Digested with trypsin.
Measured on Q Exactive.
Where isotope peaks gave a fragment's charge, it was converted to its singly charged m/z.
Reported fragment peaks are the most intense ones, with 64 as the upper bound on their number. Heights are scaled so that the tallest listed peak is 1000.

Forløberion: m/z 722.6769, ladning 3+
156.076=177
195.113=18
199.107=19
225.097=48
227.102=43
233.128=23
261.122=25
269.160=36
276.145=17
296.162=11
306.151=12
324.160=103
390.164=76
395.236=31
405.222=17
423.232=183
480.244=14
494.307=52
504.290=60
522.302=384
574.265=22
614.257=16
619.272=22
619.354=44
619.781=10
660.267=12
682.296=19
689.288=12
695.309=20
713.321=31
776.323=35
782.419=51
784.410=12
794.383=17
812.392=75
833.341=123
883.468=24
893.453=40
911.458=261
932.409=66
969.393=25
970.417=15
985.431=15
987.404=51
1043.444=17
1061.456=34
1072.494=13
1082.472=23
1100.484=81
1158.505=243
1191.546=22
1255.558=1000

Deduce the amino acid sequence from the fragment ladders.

The precursor sits at m/z 722.6769 with charge 3+, so the neutral mass is 2165.009 Da.

y fragments, read from the C-terminus, starting with one water and one proton (19.018):
y1 156.076: +137.058 = H
y2 269.160: +113.084 = L/I
y? 574.265: +305.105 = a stretch that the mass alone does not identify
y? 689.288: +115.023 = D
y? 776.323: +87.035 = S
y? 833.341: +57.018 = G
y? 932.409: +99.068 = V
y? 1061.456: +129.047 = E
y? 1158.505: +97.049 = P
y? 1255.558: +97.053 = P
Last y ion to MH+: 910.46 = a stretch that the mass alone does not identify

b series (read from the N-terminus; start 1.007, a proton):
b2 225.097: +224.090 = maybe H + S; order not shown
b4 423.232: +198.135 = a gap consistent with V + V
b5 522.302: +99.070 = V
b6 619.354: +97.052 = P
b7 782.419: +163.065 = Y
b8 911.458: +129.039 = E

Sequence with mass gaps: (224.090 Da)(198.135 Da)VPYEPPEVGSD(305.105 Da)LH. L stands for leucine or isoleucine, which have the same mass.

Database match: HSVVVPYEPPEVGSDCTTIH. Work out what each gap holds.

224.090 = HS (calculated 224.091)
198.135 = VV (calculated 198.137)
305.105 = CTT (calculated 305.105)
Total: 2165.010 Da calculated, 2165.009 Da from the precursor.

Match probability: 99%
Interpreted peaks: [(1255.558, "y12"), (522.302, "b5"), (911.458, "b8"), (1158.505, "y11"), (423.232, "b4"), (156.076, "y1"), (833.341, "y8"), (390.164, "int PYE"), (932.409, "y9"), (504.290, "b5-H2O"), (494.307, "a5"), (782.419, "b7"), (225.097, "b2"), (619.354, "b6"), (227.102, "int EP"), (893.453, "b8-H2O"), (269.160, "y2"), (776.323, "y7"), (1061.456, "y10"), (395.236, "a4"), (261.122, "int PY"), (883.468, "a8"), (233.128, "int PY-CO"), (574.265, "y5"), (619.272, "y12-H2O^2+"), (199.107, "int EP-CO"), (195.113, "int PP"), (1043.444, "y10-H2O"), (405.222, "b4-H2O"), (480.244, "int PPEVG"), (306.151, "b3-H2O"), (689.288, "y6")]